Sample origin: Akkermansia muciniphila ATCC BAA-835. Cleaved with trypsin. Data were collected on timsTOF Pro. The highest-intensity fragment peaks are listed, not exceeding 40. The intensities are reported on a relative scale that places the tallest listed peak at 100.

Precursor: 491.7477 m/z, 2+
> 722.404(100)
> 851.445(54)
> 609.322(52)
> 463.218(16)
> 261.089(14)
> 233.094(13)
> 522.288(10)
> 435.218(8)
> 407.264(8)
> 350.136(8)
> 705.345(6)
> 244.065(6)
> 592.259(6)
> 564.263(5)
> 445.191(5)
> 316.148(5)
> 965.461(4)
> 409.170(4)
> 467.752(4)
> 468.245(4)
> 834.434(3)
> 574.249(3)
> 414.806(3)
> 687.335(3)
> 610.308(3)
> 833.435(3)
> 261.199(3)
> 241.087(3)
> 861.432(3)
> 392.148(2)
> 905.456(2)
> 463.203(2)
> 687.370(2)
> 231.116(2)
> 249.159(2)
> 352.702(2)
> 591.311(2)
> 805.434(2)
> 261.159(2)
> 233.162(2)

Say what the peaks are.
a2 = 233.094, internal-FL-CO = 233.162, b2 = 261.089, internal-FL = 261.159, internal-LSD = 316.148, internal-SDF = 350.136, y6-H2O^2 = 352.702, y3 = 407.264, internal-ELSD = 445.191, internal-LSDF = 463.218, y4 = 522.288, y5-H2O = 591.311, y5 = 609.322, y6 = 722.404, y7-H2O = 833.435, y7 = 851.445

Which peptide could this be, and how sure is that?
MELSDFLK (prob. 0.99)